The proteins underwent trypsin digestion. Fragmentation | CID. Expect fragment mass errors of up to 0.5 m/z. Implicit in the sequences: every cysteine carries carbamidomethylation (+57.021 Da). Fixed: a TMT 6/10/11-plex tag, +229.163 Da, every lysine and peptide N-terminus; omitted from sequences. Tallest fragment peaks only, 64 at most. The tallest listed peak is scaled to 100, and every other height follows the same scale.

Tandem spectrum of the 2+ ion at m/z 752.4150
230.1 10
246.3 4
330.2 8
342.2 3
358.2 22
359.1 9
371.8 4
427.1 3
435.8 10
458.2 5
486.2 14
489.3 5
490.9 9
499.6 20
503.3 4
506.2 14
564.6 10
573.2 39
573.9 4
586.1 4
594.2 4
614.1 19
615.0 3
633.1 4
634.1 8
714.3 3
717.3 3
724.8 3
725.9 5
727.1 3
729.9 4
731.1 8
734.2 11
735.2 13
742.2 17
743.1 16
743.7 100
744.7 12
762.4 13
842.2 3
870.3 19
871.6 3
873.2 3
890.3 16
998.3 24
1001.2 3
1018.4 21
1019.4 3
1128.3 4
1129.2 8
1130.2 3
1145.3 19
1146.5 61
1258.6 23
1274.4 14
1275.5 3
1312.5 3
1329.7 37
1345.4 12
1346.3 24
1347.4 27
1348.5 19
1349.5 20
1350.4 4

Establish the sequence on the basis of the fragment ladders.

The neutral mass calculated from the precursor m/z 752.4150 and charge 2+ is 1502.815 Da.

y ions read from the C-terminal end; the starting point is water plus a proton (19.018):
y? 359.1: +340.1 = a stretch of undetermined residues
y? 506.2: +147.1 = F
y? 634.1: +127.9 = Q
y? 762.4: +128.3 = Q
y? 890.3: +127.9 = Q
y? 1018.4: +128.1 = Q
y? 1146.5: +128.1 = Q
Last y ion to MH+: 357.3 = Q with the terminal +229.16

From the N-terminus, the b series, with one proton (1.007) as its origin:
b1 358.2: +357.2 = Q with the terminal +229.16
b2 486.2: +128.0 = Q
b3 614.1: +127.9 = Q
b4 742.2: +128.1 = Q
b5 870.3: +128.1 = Q
b6 998.3: +128.0 = Q
b8 1258.6: +260.3 = a gap that fits E + M, or F + L/I, or L/I + M(+15.99), or P + Y (order open)
b9 1329.7: +71.1 = A
How far from the last b ion to MH+ minus water? 156.1 = R

The complement of y 359.1 lies 112.9 from b 1258.6: L/I

Matched peptide: QQQQQQFLAR. Calculated mass: 1502.816 Da. The masses do not tell L from I, so that choice is not read from the ladders.

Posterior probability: 0.99
Annotated peaks: a1 at 330.2, y3-NH3 at 342.2, b1 at 358.2, y3 at 359.1, a2 at 458.2, b2 at 486.2, y4-NH3 at 489.3, y4 at 506.2, y9 2+ at 573.9, a3 at 586.1, b3 at 614.1, b3 13C at 615.0, y5 at 634.1, a4 at 714.3, b4 at 742.2, precursor-H2O 2+ at 743.7, y6 at 762.4, b5 at 870.3, y7 at 890.3, b6 at 998.3, y8 at 1018.4, y8 13C at 1019.4, y9 at 1146.5, b8 at 1258.6, b9-NH3 at 1312.5, b9 at 1329.7